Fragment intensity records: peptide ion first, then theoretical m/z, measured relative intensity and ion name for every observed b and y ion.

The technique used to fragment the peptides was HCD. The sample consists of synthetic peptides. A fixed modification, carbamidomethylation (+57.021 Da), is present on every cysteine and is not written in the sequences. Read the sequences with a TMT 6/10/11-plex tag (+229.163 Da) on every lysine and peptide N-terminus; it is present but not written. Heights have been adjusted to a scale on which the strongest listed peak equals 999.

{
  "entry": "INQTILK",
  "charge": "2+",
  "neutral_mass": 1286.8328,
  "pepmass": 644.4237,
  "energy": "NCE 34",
  "mz_array": [343.2543, 376.2757, 457.2972, 489.3598, 585.3558, 602.4438, 686.4034, 703.4915, 799.4875, 831.5501, 912.5716, 945.5930],
  "intensity_array": [999, 829, 380, 699, 370, 400, 410, 440, 370, 180, 320, 699],
  "annotation": ["b1", "y1", "b2", "y2", "b3", "y3", "b4", "y4", "b5", "y5", "b6", "y6"]
}

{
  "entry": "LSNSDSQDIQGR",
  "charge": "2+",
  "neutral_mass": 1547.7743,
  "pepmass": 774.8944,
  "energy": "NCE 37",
  "mz_array": [175.1190, 232.1404, 343.2543, 360.1990, 430.2863, 473.2831, 544.3292, 588.3100, 631.3613, 716.3686, 746.3882, 803.4006, 833.4202, 918.4276, 961.4788, 1005.4596, 1076.5057, 1119.5026, 1189.5898, 1206.5345, 1317.6484, 1374.6698],
  "intensity_array": [230, 110, 400, 110, 150, 999, 130, 70, 80, 40, 539, 629, 90, 50, 60, 70, 519, 70, 80, 250, 30, 70],
  "annotation": ["y1", "y2", "b1", "y3", "b2", "y4", "b3", "y5", "b4", "y6", "b5", "y7", "b6", "y8", "b7", "y9", "b8", "y10", "b9", "y11", "b10", "b11"]
}

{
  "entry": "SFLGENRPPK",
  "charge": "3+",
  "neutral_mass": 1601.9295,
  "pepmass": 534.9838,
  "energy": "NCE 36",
  "mz_array": [237.1679, 285.6943, 317.2022, 363.7448, 376.2757, 420.7663, 464.2707, 473.3285, 485.2876, 513.7983, 517.2850, 565.8114, 570.3813, 577.3547, 614.3378, 634.3762, 643.8746, 763.4188, 840.5253, 877.4617, 1026.5894, 1033.5629, 1130.6156, 1139.6735],
  "intensity_array": [40, 350, 180, 50, 549, 999, 240, 609, 20, 100, 729, 20, 989, 310, 20, 290, 210, 599, 10, 150, 50, 30, 20, 20],
  "annotation": ["y2^2+", "y3^2+", "b1", "y4^2+", "y1", "y5^2+", "b2", "y2", "y6^2+", "y7^2+", "b7^2+", "b8^2+", "y3", "b3", "b9^2+", "b4", "y9^2+", "b5", "y5", "b6", "y7", "b7", "b8", "y8"]
}

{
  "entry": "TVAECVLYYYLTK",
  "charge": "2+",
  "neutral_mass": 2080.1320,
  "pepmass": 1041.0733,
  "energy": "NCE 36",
  "mz_array": [331.2179, 376.2757, 430.2863, 477.3234, 501.3234, 590.4075, 630.3660, 753.4708, 790.3967, 889.4651, 916.5341, 1002.5491, 1079.5974, 1165.6124, 1192.6815, 1291.7500, 1328.6758, 1451.7806, 1491.7391, 1580.8232, 1604.8232, 1651.8604, 1750.9287],
  "intensity_array": [769, 789, 659, 779, 509, 579, 609, 619, 809, 799, 569, 999, 490, 569, 350, 130, 280, 140, 120, 60, 60, 90, 30],
  "annotation": ["b1", "y1", "b2", "y2", "b3", "y3", "b4", "y4", "b5", "b6", "y5", "b7", "y6", "b8", "y7", "y8", "b9", "y9", "b10", "y10", "b11", "y11", "y12"]
}

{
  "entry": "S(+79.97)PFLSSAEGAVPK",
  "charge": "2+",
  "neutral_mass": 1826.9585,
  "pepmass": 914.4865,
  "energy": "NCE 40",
  "mz_array": [376.2757, 397.1686, 473.3285, 572.3969, 641.2897, 643.4340, 700.4555, 754.3738, 829.4981, 900.5352, 987.5672, 1074.5992, 1431.8044],
  "intensity_array": [210, 220, 999, 60, 50, 20, 60, 30, 20, 20, 20, 20, 10],
  "annotation": ["y1", "b1", "y2", "y3", "b3", "y4", "y5", "b4", "y6", "y7", "y8", "y9", "y12"]
}

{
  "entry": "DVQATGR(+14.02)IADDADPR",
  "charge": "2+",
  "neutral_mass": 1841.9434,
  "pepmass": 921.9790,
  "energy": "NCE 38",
  "mz_array": [175.1190, 272.1717, 345.1971, 444.2656, 572.3242, 643.3613, 744.4089, 749.8840, 786.3968, 971.5472, 1270.6953, 1385.7222, 1571.7863],
  "intensity_array": [170, 999, 20, 20, 20, 150, 110, 160, 30, 10, 60, 50, 280],
  "annotation": ["y1", "y2", "b1", "b2", "b3", "b4", "b5", "y14^2+", "b13^2+", "b7", "b10", "b11", "b13"]
}

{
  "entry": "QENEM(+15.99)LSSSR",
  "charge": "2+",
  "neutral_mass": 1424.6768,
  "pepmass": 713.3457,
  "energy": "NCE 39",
  "mz_array": [175.1190, 262.1510, 349.1830, 358.2288, 436.2150, 487.2714, 549.2991, 601.3143, 696.3345, 730.3569, 877.3923, 939.4200, 990.4764, 1068.4626, 1077.5084],
  "intensity_array": [999, 218, 272, 836, 272, 636, 291, 436, 73, 926, 218, 36, 54, 36, 54],
  "annotation": ["y1", "y2", "y3", "b1", "y4", "b2", "y5", "b3", "y6", "b4", "b5", "y8", "b6", "y9", "b7"]
}